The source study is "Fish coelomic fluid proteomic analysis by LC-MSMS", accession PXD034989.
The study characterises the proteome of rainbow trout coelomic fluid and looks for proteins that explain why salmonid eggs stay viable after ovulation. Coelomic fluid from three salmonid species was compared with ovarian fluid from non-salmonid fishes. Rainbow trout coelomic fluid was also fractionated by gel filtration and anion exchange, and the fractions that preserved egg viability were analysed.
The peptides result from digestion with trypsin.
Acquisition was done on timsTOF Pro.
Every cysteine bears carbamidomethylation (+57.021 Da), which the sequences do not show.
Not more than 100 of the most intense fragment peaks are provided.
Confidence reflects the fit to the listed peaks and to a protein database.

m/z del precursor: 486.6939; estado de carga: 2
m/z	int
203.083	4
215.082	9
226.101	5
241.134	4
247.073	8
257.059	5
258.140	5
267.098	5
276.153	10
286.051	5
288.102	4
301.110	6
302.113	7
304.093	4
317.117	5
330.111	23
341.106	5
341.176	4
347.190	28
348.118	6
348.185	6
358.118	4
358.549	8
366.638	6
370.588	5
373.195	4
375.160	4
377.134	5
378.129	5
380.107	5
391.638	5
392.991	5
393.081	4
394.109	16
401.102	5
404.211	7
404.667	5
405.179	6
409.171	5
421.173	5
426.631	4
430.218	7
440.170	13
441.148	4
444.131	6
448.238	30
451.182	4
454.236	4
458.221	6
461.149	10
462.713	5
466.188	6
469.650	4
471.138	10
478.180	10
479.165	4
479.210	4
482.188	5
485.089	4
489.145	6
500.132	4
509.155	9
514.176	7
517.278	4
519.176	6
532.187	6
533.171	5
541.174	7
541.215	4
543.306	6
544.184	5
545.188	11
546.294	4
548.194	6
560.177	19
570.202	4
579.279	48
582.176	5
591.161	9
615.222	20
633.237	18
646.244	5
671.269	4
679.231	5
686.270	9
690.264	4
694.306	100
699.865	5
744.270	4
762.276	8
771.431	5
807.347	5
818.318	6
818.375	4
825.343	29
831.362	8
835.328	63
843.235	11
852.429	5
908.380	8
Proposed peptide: M[+15.9949]MDMTAEK (95%)
Calculated monoisotopic mass: 971.3762 Da | Precursor error: -3.1 ppm | Matched intensity: 39% | Bonds covered: 6 of 7 | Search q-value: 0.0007 | Precursor neutral mass: 971.373 Da | Residues the ladder does not order: E7-K8
Peak assignments: 276.153 [y(2)]; 347.190 [y(3)]; 448.238 [y(4)]; 579.279 [y(5)]; 694.306 [y(6)]; 825.343 [y(7)]; 394.109 [b(3)]; 258.140 [y(2)-H2O]; 404.667 [y(7)-NH3 2+]; 215.082 [b(2)-CH4SO]; 330.111 [b(3)-CH4SO]; 461.149 [b(4)-CH4SO]; 633.237 [b(6)-CH4SO]; 679.231 [b(6)-H2O]; 762.276 [b(7)-CH4SO]; 478.180 [prec-NH3 2+]; 348.118 [internal-DMT]